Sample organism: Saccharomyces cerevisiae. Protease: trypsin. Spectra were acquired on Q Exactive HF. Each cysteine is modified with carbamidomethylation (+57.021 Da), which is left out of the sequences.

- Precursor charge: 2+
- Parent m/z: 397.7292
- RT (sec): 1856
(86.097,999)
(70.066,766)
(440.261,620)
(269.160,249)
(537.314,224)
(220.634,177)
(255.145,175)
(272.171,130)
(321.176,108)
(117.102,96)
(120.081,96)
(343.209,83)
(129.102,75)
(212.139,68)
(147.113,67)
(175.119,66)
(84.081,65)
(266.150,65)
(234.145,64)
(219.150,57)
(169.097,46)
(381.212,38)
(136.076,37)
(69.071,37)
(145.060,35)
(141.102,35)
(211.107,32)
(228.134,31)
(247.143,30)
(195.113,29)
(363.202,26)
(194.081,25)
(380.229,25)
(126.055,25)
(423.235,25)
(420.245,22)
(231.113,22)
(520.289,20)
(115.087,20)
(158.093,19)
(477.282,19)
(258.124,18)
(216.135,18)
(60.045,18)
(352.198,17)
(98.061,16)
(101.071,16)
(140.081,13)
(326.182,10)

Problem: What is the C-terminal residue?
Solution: R (arginine).

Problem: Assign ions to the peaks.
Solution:
60.05 → a1
70.07 → imm(P)
86.10 → imm(L/I)
141.10 → int. PA-CO
145.06 → b2
158.09 → y1-NH3
169.10 → int. PA
175.12 → y1
195.11 → int. PP
220.63 → y4++
255.15 → y2-NH3
266.15 → int. PPA
269.16 → y5++
272.17 → y2
326.18 → y3-NH3
343.21 → y3
363.20 → int. PPAP
423.24 → y4-NH3
440.26 → y4
520.29 → y5-NH3
537.31 → y5

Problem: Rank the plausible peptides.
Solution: SGIPPAPR
How sure: confident